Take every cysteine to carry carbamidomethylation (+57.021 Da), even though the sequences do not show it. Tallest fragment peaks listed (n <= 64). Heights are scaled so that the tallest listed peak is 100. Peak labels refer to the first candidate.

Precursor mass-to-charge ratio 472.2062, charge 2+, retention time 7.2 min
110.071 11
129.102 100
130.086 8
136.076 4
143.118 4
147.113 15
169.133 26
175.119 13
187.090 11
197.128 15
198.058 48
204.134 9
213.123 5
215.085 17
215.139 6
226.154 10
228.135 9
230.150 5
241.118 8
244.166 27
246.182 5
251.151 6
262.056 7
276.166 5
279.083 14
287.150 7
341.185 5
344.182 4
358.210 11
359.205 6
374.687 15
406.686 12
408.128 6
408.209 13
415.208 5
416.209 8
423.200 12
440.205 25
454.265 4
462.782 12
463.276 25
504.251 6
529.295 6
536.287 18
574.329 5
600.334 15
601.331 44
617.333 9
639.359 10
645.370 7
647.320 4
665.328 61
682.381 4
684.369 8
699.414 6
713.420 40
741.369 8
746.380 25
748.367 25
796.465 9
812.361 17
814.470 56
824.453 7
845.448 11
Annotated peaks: 175.119 [y1 +R] | 276.166 [y2 +T] | 423.200 [y3 +M[Oxidation]] | 536.287 [y4 +I] | 665.328 [y5 +E] | 812.361 [y6 +M[Oxidation]] | 406.686 [y6^2] | 279.083 [b2 +MM[Oxidation]] | 408.128 [b3 +E] | 359.205 [y3-CH4SO] | 601.331 [y5-CH4SO] | 647.320 [y5-H2O] | 748.367 [y6-CH4SO] | 374.687 [y6-CH4SO^2] | 215.085 [b2-CH4SO] | 440.205 [parent-CH4SO^2]
Match: MM[Oxidation]EIM[Oxidation]TR, almost certain
Chemical formula: C36H66N10O13S3
Calculated mass: 942.3973 Da
Error: +0.6 ppm
Share of listed intensity explained: 31%
Bond coverage: 6 of 6
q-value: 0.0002
Protein match: Small ribosomal subunit protein eS1 (RPS3A, A0A2U9BN67)
Position in protein: 168-174
Residues whose order the peaks leave open: none
Probable second peptide in the scan: KTLEINPK, charge 2, m/z 471.78; its peaks: 147.113 [y1] | 230.150 [b2] | 244.166 [y2] | 358.210 [y3] | 600.334 [y5] | 713.420 [y6] | 814.470 [y7]

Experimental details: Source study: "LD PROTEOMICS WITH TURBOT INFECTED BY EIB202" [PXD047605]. The sample originates from Scophthalmus maximus. Recorded for this sample: material: liver lipid droplets; time: 48 hours post-injection; treatment: PBS injection (control). The proteins underwent trypsin digestion. The spectra come from Q Exactive HF, and fragmentation was by HCD.